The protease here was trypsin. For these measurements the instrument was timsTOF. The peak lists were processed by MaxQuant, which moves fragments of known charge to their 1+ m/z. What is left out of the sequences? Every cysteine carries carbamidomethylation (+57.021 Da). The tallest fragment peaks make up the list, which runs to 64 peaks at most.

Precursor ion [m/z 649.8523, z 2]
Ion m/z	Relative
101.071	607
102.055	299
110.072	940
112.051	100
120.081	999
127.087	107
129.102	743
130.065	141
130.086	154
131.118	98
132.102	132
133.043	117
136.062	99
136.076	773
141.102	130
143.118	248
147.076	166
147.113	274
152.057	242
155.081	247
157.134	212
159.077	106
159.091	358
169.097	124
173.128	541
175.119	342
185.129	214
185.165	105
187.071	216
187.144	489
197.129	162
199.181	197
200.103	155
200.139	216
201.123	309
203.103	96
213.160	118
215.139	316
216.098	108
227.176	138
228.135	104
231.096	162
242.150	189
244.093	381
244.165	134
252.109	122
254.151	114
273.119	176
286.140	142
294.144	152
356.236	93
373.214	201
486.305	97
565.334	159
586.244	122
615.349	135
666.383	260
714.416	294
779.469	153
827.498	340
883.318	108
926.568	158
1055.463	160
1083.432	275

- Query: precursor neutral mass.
  It comes to 1297.690 Da, via (m/z − 1.00728) × 2.

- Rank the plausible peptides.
  AN[+0.9840]GEVIVEIPTR
How sure: high, 98%

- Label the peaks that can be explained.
  102.055: imm(E); 159.077: a2; 175.119: y1; 187.071: b2; 216.098: a3; 244.093: b3; 373.214: y3; 486.305: y4; 615.349: y5; 714.416: y6; 827.498: y7; 926.568: y8

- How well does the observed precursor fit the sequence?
  Taking 649.8512 as the calculated m/z, the error equals +1.7 ppm.

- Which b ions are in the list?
  b2 and b3.

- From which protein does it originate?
  Neuroendocrine convertase 1 (Pcsk1, P63239), residues 481 to 492.